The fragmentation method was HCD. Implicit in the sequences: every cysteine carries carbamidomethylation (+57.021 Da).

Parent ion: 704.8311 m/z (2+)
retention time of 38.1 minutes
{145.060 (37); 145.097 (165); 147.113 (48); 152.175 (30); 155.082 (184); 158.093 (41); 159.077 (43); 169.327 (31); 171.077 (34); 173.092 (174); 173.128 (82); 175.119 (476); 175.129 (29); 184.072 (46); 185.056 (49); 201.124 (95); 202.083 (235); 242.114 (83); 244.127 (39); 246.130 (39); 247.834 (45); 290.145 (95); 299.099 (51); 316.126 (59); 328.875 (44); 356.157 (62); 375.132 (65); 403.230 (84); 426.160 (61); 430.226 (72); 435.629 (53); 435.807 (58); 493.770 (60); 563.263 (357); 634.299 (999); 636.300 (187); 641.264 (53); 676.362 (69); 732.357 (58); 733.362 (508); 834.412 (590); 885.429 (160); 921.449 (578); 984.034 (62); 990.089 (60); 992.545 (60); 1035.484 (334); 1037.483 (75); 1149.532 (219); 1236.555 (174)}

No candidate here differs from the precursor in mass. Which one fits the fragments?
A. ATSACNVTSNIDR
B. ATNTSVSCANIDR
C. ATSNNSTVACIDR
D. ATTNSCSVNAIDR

C, peptide ATSNNSTVACIDR. How many b and y ions match? 6 for A, 5 for B, 12 for C and 5 for D.

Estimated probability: 0.99
Fragment matches: 145.097 a2, 155.082 b2-H2O, 158.093 y1-NH3, 173.092 b2, 173.128 int(TV-CO), 175.119 y1, 184.072 int(SN-H2O), 201.124 int(TV), 202.083 int(SN), 242.114 b3-H2O, 290.145 y2, 316.126 int(SNN), 356.157 b4-H2O, 403.230 y3, 563.263 y4, 634.299 y5, 733.362 y6, 834.412 y7, 921.449 y8, 1035.484 y9, 1149.532 y10, 1236.555 y11